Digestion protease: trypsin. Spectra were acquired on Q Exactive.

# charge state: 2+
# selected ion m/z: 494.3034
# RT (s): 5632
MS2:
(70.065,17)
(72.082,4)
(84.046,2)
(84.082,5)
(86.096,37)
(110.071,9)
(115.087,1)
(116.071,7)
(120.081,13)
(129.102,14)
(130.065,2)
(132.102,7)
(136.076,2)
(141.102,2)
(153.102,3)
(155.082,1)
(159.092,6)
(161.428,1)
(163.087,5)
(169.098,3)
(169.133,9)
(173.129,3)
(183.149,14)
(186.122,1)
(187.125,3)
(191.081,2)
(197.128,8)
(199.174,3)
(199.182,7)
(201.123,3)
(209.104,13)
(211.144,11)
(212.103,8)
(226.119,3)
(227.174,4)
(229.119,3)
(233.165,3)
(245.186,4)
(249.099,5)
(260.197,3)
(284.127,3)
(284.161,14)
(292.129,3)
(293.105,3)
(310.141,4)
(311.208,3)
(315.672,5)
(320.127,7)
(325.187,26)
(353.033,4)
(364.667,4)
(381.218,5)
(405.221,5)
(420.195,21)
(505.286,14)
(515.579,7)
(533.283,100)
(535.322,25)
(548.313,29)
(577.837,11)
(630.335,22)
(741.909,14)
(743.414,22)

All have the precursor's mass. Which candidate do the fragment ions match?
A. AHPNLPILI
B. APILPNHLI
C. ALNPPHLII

It's A: AHPNLPILI. Matched b and y ions stand at 8 for A, 4 for B and 5 for C.

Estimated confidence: 0.98
Marked peaks:
mz,ion
70.07,imm P
86.10,imm L/I
110.07,imm H
132.10,y1
183.15,int(LP-CO)
209.10,b2
211.14,int(LP)
212.10,int(PN)
227.17,y2-H2O
245.19,y2
315.67,b6 2+
325.19,int(PNL)
420.20,b4
505.29,a5
533.28,b5
535.32,int(PNLPI)
630.34,b6
743.41,b7